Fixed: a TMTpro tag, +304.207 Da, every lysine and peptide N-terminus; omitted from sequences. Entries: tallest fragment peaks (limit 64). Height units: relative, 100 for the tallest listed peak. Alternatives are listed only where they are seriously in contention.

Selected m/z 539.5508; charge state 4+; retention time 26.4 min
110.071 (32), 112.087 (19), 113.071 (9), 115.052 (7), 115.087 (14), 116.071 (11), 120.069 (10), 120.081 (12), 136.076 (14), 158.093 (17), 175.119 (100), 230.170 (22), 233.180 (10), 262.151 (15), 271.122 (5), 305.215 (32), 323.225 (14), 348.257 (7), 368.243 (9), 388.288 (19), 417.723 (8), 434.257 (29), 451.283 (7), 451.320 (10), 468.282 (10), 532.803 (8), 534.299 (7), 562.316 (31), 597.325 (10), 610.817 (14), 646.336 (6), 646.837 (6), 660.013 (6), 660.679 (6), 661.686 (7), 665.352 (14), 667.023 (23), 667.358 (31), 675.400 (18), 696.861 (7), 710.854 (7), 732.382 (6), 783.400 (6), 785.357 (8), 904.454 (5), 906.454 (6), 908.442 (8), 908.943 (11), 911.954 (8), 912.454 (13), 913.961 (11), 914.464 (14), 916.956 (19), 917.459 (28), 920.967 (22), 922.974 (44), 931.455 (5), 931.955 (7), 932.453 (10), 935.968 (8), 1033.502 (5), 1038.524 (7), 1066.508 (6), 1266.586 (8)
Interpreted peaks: 175.12 (y(1) +R), 368.24 (y(3)++ +QK), 468.28 (y(5)++ +AE), 532.80 (y(6)++ +E), 597.33 (y(7)++ +E), 434.26 (b(1) +E), 562.32 (b(2) +Q), 675.40 (b(3) +L), 610.82 (b(7)++), 646.34 (b(8)++ +A), 710.85 (b(9)++ +E), 158.09 (y(1)-NH3), 732.38 (y(9)-NH3++), 112.09 (immonium R-NH3), 305.22 (whole tag), 646.84 (b(8)++ M+1)
What it could be:
  EQLMREEAEQKR, 99%
Mods: only the fixed ones | Molecular formula: C78[13C]14H157N23[15N]4O29S | Intensity explained: 36% | Bond coverage: 9 of 11 | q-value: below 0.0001 | Protein: Caprin-1 (CAPRIN1, Q14444) | Organism: Homo sapiens | Neutral mass: 2154.174 Da

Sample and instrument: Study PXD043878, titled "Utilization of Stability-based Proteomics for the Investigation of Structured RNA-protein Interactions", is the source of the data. Material from Homo sapiens was analysed. Conditions of this sample: strain: LNCaP; material: nuclear lysate. enzyme=trypsin. Recorded with HCD fragmentation (instrument: Orbitrap Exploris 480).